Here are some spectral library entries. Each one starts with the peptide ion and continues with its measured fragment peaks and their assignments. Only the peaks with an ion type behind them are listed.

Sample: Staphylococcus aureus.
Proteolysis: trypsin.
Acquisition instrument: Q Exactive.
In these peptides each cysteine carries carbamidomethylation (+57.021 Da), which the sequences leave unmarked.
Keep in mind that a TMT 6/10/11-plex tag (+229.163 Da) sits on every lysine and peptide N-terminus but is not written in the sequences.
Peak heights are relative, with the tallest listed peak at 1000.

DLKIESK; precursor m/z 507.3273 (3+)
230.170 : 1000 = intact tag;
344.213 : 412 = y4-18^2+;
376.276 : 142 = y1;
430.286 : 77 = a2;
458.281 : 131 = b2;
463.308 : 443 = y2;
574.341 : 58 = y3-18;
592.350 : 416 = y3;
705.434 : 349 = y4;
787.545 : 113 = a3;
815.539 : 301 = b3;
900.628 : 149 = a4;
928.623 : 148 = b4;
1029.670 : 93 = a5;
1057.666 : 332 = b5;
1062.692 : 169 = y5;
1116.701 : 35 = a6;
1144.696 : 81 = b6;
1175.777 : 722 = y6
Confidence in the match: 99%